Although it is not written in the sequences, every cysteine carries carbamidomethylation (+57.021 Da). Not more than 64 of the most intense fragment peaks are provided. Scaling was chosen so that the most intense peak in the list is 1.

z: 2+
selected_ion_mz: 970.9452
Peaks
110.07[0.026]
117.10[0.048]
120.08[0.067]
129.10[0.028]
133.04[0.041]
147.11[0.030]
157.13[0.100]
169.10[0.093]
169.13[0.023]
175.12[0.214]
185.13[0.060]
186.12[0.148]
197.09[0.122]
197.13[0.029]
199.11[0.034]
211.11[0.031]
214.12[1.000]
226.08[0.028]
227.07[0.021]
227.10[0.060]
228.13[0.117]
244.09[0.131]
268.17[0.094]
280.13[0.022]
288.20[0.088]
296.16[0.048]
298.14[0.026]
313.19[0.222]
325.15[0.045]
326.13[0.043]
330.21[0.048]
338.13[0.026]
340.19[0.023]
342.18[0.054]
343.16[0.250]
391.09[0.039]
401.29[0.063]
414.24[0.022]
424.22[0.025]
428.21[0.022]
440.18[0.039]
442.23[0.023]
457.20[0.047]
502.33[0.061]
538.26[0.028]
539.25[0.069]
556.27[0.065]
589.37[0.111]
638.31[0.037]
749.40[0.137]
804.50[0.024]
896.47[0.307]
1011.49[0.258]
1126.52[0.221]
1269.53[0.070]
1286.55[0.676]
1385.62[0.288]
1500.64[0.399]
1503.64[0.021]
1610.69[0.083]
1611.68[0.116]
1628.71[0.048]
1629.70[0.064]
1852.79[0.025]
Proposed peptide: VNVQDVCDDFCSTLLR (confident, 99%)
Elemental formula: C80H129N23O29S2; Theoretical neutral mass: 1939.8768 Da; Mass error: -0.5 ppm; Matched intensity: 83%; Bonds covered: 14 of 15; Observed mass: 1939.876 Da; Order not shown by the fragments: V1-N2
Assigned peaks:
- y1, 175.12
- y2, 288.20
- y3, 401.29
- y4, 502.33
- y5, 589.37
- y6, 749.40
- y7, 896.47
- y8, 1011.49
- y9, 1126.52
- y10, 1286.55
- y11, 1385.62
- y12, 1500.64
- y13, 1628.71
- b2, 214.12
- b3, 313.19
- b5, 556.27
- y10-17, 1269.53
- y13-18, 1610.69
- y13-17, 1611.68
- b2-17, 197.09
- b3-17, 296.16
- b4-17, 424.22
- b5-18, 538.26
- b5-17, 539.25
- b6-17, 638.31
- a2, 186.12
- internal VQ, 228.13
- internal QD, 244.09
- internal NVQ, 342.18
- internal VQD, 343.16
- internal CDD, 391.09
- internal VQDV, 442.23
- internal NVQD, 457.20
- imm. F, 120.08
- imm. C(cam), 133.04

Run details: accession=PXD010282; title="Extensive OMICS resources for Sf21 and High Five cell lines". Species in the dataset: Spodoptera frugiperda and Trichoplusia ni. Sample conditions: strain: Sf21; material: cells; extract: tryptic peptides, high pH reversed-phase prefractionated; method: MaxQuant Andromeda peak list, HCD FTMS. Cleavage enzyme: trypsin. Processing: isotope clusters collapsed and converted to charge 1; other peaks left as measured.